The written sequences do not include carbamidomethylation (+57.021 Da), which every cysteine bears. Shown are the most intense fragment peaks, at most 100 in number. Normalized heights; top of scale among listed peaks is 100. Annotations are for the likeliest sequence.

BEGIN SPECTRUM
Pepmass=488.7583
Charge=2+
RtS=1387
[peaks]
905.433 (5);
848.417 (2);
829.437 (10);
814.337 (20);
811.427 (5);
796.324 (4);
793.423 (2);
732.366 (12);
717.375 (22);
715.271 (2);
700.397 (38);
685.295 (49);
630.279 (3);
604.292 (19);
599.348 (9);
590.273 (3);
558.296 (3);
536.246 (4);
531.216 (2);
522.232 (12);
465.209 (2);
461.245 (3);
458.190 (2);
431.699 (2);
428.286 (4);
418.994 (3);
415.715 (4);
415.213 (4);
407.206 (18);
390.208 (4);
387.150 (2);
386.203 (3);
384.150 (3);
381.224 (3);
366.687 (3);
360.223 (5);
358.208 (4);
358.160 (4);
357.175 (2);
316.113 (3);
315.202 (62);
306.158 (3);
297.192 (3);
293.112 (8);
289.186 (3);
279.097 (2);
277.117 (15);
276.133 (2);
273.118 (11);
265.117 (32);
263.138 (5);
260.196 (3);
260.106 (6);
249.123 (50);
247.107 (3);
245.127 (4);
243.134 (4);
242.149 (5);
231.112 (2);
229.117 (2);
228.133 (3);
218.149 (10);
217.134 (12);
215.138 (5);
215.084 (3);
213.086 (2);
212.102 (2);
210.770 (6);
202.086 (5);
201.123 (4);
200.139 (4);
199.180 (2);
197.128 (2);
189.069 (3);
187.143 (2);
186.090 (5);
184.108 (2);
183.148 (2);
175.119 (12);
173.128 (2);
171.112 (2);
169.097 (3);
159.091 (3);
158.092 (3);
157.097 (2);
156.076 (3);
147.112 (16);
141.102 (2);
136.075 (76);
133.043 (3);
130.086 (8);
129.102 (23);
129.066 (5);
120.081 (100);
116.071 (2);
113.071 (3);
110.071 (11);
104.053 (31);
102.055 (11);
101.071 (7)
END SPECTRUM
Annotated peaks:
y1 147.112
y2 218.149
y3 315.202
y4 428.286
y6 599.348
y7 700.397
y8 829.437
b2 277.117
y1-H2O 129.102
y1-NH3 130.086
y2-H2O 200.139
y2-NH3 201.123
y3-H2O 297.192
y8-H2O 811.427
b5-H2O 531.216
a2 249.123
internal TGN 273.118
internal TGNI 386.203
imm. E 102.055
imm. F 120.081
Leading candidate: FETGNIPAK
Posterior probability: 0.99
Alternative assignments: none found
Elemental formula: C44H69N11O14; Bond coverage: 7 of 8; Termini: one end was not made by the enzyme

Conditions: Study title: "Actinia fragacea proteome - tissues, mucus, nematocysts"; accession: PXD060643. The biological source of the sample is Actinia fragacea. Conditions of this sample: extract: SDT buffer protein extract, trypsin digest. Digestion protease: trypsin. Source instrument: Q Exactive HF.